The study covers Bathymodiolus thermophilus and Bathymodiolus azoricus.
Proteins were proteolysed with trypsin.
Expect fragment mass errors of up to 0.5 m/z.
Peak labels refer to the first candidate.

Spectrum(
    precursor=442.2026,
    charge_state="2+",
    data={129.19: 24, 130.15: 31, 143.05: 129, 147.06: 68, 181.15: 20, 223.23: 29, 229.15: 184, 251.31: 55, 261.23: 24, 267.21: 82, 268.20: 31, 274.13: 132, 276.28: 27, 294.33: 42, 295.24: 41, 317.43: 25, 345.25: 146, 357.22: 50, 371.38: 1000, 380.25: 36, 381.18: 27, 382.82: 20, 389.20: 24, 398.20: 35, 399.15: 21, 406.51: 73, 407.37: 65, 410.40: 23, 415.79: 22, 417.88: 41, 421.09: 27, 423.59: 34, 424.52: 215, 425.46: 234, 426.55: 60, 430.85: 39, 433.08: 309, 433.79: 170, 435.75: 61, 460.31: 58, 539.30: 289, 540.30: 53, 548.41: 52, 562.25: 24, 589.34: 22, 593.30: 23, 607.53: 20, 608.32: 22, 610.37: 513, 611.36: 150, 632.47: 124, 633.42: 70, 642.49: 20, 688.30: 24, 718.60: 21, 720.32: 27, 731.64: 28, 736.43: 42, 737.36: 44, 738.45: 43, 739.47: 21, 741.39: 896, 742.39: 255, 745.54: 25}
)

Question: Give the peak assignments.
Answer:
y1-H2O	129.19
y1-NH3	130.15
b2	143.05
y1	147.06
y2	261.23
b3	274.13
b4	345.25
y6^2+	371.38
y3	424.52
precursor-H2O^2+	433.08
b5	460.31
y4	539.30
y4 isotope	540.30
y5-NH3	593.30
y5	610.37
y5 isotope	611.36
b7-NH3	720.32
b7	737.36
y6	741.39
y6 isotope	742.39

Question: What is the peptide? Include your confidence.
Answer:
1. AAMADYNK (secure, 99%)

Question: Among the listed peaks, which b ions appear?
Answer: b2, b3, b4, b5 and b7.

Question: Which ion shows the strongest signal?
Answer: At m/z 371.38: y6^2+, corresponding to the last 6 residues (MADYNK), charge 2+.